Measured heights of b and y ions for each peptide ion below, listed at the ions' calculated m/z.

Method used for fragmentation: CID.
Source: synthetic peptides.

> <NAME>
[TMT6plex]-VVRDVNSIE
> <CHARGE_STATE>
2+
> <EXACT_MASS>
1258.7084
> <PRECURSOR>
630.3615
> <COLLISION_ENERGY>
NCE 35
# m/z|Abundance|Ion
261.145|30|y2
329.239|90|b1
348.177|10|y3
350.221|450|b4++
399.755|60|b5++
416.712|30|y7++
428.307|60|b2
456.777|300|b6++
466.246|120|y8++
500.293|989|b7++
556.835|999|b8++
561.288|40|y5
584.408|50|b3
699.435|190|b4
798.503|60|b5
832.416|40|y7
912.546|90|b6
931.484|170|y8
999.578|150|b7
1112.662|40|b8

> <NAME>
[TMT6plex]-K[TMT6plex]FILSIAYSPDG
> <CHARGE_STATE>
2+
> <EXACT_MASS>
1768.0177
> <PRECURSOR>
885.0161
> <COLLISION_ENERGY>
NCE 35
# m/z|Abundance|Ion
288.119|70|y3
375.151|50|y4
538.214|20|y5
580.894|230|b6++
587.428|20|b1
609.251|10|y6
616.413|759|b7++
697.944|420|b8++
722.336|10|y7
734.497|20|b2
741.460|999|b9++
789.987|20|b10++
809.368|30|y8
847.581|559|b3
960.665|60|b4
1047.697|50|b5
1160.781|100|b6
1231.818|130|b7
1394.881|110|b8
1481.913|140|b9

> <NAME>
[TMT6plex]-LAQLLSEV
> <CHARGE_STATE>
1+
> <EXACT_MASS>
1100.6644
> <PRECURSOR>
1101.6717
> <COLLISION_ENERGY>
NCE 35
# m/z|Abundance|Ion
343.254|70|b1
414.291|160|b2
542.350|599|b3
655.434|789|b4
768.518|999|b5
855.550|539|b6
984.593|879|b7

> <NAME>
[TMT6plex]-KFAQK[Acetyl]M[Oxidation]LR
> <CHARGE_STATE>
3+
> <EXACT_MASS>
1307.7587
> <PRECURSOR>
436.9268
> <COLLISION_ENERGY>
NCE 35
# m/z|Abundance|Ion
175.119|100|y1
253.170|30|b2++
288.203|300|y2
303.176|120|y4++
352.718|200|b4++
358.265|200|b1
367.205|400|y5++
402.723|979|y6++
476.258|50|y7++
505.334|999|b2
511.289|180|b6++
567.831|270|b7++
576.371|350|b3
605.344|490|y4
704.429|50|b4
733.403|250|y5
804.440|60|y6

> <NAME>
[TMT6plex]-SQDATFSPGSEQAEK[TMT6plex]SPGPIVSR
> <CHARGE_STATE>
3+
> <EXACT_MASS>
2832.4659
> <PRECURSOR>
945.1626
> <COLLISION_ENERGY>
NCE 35
# m/z|Abundance|Ion
317.202|60|b1
361.219|20|y3
445.261|110|b2
474.303|20|y4
560.288|969|b3
571.356|90|y5
585.364|440|y9++
628.378|90|y6
631.325|210|b4
649.885|100|y10++
685.404|120|y11++
725.430|639|y7
732.373|240|b5
749.433|310|y12++
812.462|360|y8
813.954|70|y13++
857.470|110|y14++
879.441|230|b6
885.981|100|y15++
934.507|440|y16++
966.473|310|b7
978.023|200|y17++
1011.513|380|b15++
1051.558|260|y18++
1055.029|519|b16++
1063.526|20|b8
1102.081|200|y19++
1103.555|60|b17++
1120.547|40|b9
1132.066|130|b18++
1137.600|999|y20++
1169.720|120|y9
1180.592|50|b19++
1195.114|120|y21++
1207.579|20|b10
1237.134|130|b20++
1259.143|130|y22++
1286.668|110|b21++
1298.763|120|y10
1330.184|320|b22++
1336.622|130|b11
1369.800|100|y11
1464.680|50|b12
1535.718|30|b13
1626.901|20|y13
1664.760|110|b14
1713.933|20|y14
1770.955|10|y15
1868.007|70|y16
1955.040|20|y17

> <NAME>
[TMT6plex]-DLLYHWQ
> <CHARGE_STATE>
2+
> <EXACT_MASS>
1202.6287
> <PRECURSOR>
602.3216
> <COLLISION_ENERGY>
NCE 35
# m/z|Abundance|Ion
317.143|20|y4++
333.156|220|y2
345.197|60|b1
430.227|10|y6++
436.247|999|b5++
458.281|40|b2
470.215|130|y3
529.287|779|b6++
571.365|170|b3
633.278|40|y4
734.429|579|b4
746.362|10|y5
859.446|20|y6
871.488|769|b5
1057.567|20|b6

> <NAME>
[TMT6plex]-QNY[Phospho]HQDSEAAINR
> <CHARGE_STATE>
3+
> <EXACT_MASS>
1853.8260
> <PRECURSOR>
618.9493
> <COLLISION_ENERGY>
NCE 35
# m/z|Abundance|Ion
175.119|20|y1
272.664|40|y5++
289.162|60|y2
358.229|80|b1
380.701|180|y7++
402.246|120|y3
426.684|370|b4++
438.215|20|y8++
472.272|60|b2
473.283|190|y4
490.713|719|b5++
502.244|40|y9++
544.320|440|y5
548.227|999|b6++
570.773|310|y10++
591.743|539|b7++
656.264|140|b8++
673.363|170|y6
692.288|330|y11++
715.301|190|b3
727.301|220|b10++
749.310|30|y12++
760.395|509|y7
783.843|50|b11++
840.864|110|b12++
852.360|330|b4
875.422|480|y8
980.419|10|b5
1003.480|170|y9
1140.539|10|y10

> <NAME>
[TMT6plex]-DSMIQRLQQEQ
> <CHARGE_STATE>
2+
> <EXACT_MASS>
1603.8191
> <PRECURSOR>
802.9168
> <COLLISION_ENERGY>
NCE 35
# m/z|Abundance|Ion
345.197|430|b1
404.178|40|y3
432.229|80|b2
480.760|50|b6++
532.236|30|y4
537.302|40|b7++
563.270|130|b3
587.306|50|y9++
601.332|90|b8++
630.822|110|y10++
645.320|70|y5
665.361|240|b9++
676.354|140|b4
729.882|999|b10++
804.412|10|b5
929.480|90|y7
960.513|80|b6
1042.564|120|y8
1073.598|50|b7
1173.604|60|y9
1201.656|50|b8
1260.636|270|y10
1329.715|10|b9
1458.757|20|b10

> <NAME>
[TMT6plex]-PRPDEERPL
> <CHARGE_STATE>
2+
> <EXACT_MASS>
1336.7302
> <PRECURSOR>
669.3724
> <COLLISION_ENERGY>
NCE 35
# m/z|Abundance|Ion
229.155|40|y2
348.206|50|b4++
385.256|140|y3
412.727|20|b5++
477.248|50|b6++
514.298|460|y4
555.299|569|b7++
580.377|20|b3
603.825|160|b8++
643.341|729|y5
695.404|999|b4
758.368|60|y6
824.446|280|b5
855.421|20|y7
953.489|210|b6
1109.590|10|b7